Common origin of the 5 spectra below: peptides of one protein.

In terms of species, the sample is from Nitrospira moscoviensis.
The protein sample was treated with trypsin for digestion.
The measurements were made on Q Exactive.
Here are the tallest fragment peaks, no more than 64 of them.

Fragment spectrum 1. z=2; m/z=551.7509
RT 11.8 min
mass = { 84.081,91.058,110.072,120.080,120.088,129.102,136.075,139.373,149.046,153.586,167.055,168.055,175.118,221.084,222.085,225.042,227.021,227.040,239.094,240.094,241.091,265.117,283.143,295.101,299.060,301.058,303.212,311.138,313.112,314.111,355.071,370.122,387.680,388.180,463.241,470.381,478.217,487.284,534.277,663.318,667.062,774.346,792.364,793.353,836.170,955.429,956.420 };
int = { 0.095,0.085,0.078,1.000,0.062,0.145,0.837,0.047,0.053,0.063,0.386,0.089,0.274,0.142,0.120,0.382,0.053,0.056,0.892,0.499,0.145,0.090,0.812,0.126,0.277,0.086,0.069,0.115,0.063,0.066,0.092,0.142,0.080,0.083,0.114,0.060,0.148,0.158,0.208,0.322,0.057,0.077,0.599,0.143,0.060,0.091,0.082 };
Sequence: FYEEAC(cam)KR [near certain]
Assignments: {"y1": 175.118, "y2": 303.212, "y3": 463.241, "y4": 534.277, "y5": 663.318, "y6": 792.364, "y7": 955.429, "y7^2": 478.217, "b2": 311.138, "y6-H2O": 774.346, "y6-H2O^2": 387.680, "a2": 283.143, "imm. K-NH3": 84.081, "imm. F": 120.080, "imm. Y": 136.075}

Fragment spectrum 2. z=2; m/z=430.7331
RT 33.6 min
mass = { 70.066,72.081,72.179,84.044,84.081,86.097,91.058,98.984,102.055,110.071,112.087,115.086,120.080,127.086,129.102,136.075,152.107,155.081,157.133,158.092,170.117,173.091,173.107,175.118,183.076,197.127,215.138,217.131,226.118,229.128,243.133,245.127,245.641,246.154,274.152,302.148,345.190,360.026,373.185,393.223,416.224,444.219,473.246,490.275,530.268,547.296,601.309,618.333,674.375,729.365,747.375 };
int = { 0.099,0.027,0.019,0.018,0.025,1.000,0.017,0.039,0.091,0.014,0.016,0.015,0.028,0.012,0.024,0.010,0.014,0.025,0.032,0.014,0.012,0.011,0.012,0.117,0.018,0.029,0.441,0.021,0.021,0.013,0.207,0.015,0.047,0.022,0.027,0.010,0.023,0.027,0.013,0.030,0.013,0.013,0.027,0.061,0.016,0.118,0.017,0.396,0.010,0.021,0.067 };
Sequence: LEAGPFAR [near certain]
Assignments: {"y1": 175.118, "y2": 246.154, "y3": 393.223, "y4": 490.275, "y4^2": 245.641, "y5": 547.296, "y5^2": 274.152, "y6": 618.333, "y7": 747.375, "b2": 243.133, "y1-NH3": 158.092, "y2-NH3": 229.128, "y4-NH3": 473.246, "y5-NH3": 530.268, "y6-NH3": 601.309, "y7-H2O": 729.365, "a2": 215.138, "int(GP-CO)": 127.086, "int(GP)": 155.081, "int(PF-CO)": 217.131, "int(AGP)": 226.118, "int(PF)": 245.127, "int(GPF)": 302.148, "int(AGPF)": 373.185, "imm. P": 70.066, "imm. E-H2O": 84.044, "imm. L/I": 86.097, "imm. E": 102.055, "imm. R-NH3": 112.087, "imm. F": 120.080}

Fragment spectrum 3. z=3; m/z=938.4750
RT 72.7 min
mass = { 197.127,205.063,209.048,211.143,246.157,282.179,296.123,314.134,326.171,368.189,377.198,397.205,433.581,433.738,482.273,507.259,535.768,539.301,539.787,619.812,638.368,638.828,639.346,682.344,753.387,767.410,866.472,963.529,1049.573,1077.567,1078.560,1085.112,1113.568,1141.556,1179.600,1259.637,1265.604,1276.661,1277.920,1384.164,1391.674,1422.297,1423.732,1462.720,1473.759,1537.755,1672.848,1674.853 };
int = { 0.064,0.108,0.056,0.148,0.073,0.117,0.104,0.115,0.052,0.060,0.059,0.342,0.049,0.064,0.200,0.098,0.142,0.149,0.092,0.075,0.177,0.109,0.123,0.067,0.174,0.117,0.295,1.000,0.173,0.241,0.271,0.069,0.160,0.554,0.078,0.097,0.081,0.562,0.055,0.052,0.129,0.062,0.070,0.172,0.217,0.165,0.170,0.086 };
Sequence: RGPIEEALM(ox)GAPIADPTDPVEVGHVAR [near certain]
Assignments: {"y2": 246.157, "y5": 539.301, "y6": 638.368, "y7": 767.410, "y9": 963.529, "y9^2": 482.273, "y10": 1078.560, "y10^2": 539.787, "y11": 1179.600, "y12": 1276.661, "y12^2": 638.828, "y13": 1391.674, "y14": 1462.720, "y16": 1672.848, "b6": 682.344, "b7": 753.387, "b7^2": 377.198, "b8": 866.472, "b8^2": 433.738, "b9^2": 507.259, "b10^2": 535.768, "b11": 1141.556, "b12^2": 619.812, "b15": 1537.755, "y12-NH3": 1259.637, "b7-H2O^2": 368.189, "b11-CH4SO": 1077.567, "b15-CH4SO": 1473.759, "a11": 1113.568, "int(PV)": 197.127, "int(M(ox)G)": 205.063, "int(PI)": 211.143, "int(API)": 282.179, "int(DPT-H2O)": 296.123, "int(DPT)": 314.134, "int(PVE)": 326.171, "int(GPIE)": 397.205}

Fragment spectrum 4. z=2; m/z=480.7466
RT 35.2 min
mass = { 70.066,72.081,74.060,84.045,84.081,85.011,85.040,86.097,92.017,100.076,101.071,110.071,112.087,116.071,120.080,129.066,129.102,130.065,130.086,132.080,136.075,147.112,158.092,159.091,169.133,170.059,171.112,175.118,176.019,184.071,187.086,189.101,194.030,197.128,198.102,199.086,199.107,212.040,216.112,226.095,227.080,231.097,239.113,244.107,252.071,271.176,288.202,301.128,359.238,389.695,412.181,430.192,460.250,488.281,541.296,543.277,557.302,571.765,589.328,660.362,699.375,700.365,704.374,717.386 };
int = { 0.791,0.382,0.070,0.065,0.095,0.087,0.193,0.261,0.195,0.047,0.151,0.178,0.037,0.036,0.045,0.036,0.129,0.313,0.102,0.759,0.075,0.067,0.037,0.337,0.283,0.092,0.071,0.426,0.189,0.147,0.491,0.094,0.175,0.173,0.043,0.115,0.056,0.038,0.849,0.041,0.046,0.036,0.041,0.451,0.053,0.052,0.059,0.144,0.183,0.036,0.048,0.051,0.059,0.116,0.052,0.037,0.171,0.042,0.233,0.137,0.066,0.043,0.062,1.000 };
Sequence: GWGATEAIR [near certain]
Assignments: {"y1": 175.118, "y2": 288.202, "y3": 359.238, "y4": 488.281, "y5": 589.328, "y6": 660.362, "y7": 717.386, "b2": 244.107, "b3": 301.128, "y1-NH3": 158.092, "y2-NH3": 271.176, "y7-H2O": 699.375, "y7-NH3": 700.365, "b2-H2O": 226.095, "a2": 216.112, "int(GA-CO)": 101.071, "int(GA)": 129.066, "int(TE)": 231.097, "imm. T": 74.060, "imm. E-H2O": 84.045, "imm. L/I": 86.097, "imm. R-NH3": 112.087, "imm. W": 159.091}

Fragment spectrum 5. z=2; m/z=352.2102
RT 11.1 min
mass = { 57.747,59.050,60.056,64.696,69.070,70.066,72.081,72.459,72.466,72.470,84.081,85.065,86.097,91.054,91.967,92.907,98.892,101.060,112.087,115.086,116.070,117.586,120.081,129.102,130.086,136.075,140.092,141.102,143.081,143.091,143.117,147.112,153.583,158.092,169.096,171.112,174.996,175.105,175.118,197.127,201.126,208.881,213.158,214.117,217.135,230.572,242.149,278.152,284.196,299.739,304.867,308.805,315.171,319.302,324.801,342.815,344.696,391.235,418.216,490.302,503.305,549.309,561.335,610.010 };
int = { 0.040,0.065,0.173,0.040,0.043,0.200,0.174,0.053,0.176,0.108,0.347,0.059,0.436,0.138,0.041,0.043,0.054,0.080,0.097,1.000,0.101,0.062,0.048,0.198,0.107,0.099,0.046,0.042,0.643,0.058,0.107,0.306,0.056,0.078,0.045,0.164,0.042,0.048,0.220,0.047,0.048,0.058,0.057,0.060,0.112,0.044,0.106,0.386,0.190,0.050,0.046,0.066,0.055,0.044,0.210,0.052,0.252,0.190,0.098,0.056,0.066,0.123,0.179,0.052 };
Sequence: AAAVIMK [near certain]
Assignments: {"y1": 147.112, "y2": 278.152, "y3": 391.235, "y4": 490.302, "y5": 561.335, "b2": 143.081, "b3": 214.117, "y1-H2O": 129.102, "y1-NH3": 130.086, "a2": 115.086, "int(AV-CO)": 143.117, "int(AV)": 171.112, "int(VI)": 213.158, "int(AAV)": 242.149, "int(AVI)": 284.196, "imm. V": 72.081, "imm. K-NH3": 84.081, "imm. L/I": 86.097}

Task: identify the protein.
Putative NiFe hydrogenase large subunit (NITMOv2_1640, A0A088NAA0).

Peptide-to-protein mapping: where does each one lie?
FYEEACKR (127-134), AAAVIMK (278-284), LEAGPFAR (354-361), GWGATEAIR (434-442), RGPIEEALMGAPIADPTDPVEVGHVAR (478-504).

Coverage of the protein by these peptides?
11% of the protein: 59 of 531 residues.